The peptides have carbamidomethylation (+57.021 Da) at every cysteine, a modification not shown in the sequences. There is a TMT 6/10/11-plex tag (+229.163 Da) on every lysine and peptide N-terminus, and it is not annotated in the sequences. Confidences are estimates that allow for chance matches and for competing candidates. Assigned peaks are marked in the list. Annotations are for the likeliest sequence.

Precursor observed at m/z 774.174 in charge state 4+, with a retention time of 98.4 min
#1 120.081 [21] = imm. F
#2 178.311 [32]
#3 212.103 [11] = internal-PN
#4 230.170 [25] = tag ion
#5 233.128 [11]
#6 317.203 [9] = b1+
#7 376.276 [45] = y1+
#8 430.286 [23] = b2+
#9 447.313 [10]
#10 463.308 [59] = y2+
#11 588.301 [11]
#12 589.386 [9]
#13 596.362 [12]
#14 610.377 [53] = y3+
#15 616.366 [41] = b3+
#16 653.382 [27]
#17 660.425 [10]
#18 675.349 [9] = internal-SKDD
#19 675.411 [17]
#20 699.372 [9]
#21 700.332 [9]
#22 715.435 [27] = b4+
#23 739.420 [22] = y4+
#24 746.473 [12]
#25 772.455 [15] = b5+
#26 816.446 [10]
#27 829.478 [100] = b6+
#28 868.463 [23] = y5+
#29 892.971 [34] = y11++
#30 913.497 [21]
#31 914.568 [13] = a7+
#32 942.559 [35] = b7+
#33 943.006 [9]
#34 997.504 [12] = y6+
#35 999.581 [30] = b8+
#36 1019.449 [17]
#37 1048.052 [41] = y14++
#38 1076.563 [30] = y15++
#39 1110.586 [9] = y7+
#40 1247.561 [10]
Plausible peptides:
1. SLWVGGIGPNVSKDDLEEEFSK [high]
Calculated monoisotopic mass: 3092.6639 Da | Bonds covered: 16 of 21

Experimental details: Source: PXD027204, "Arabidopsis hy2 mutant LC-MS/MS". Organism: Arabidopsis thaliana. Sample details: strain: Col-4; material: seedlings; genotype: wild type; medium: half-strength Murashige and Skoog, 1% sucrose, agar; fraction: 5. Protease: trypsin. The instrument was Orbitrap Fusion Lumos, and the fragmentation method was HCD.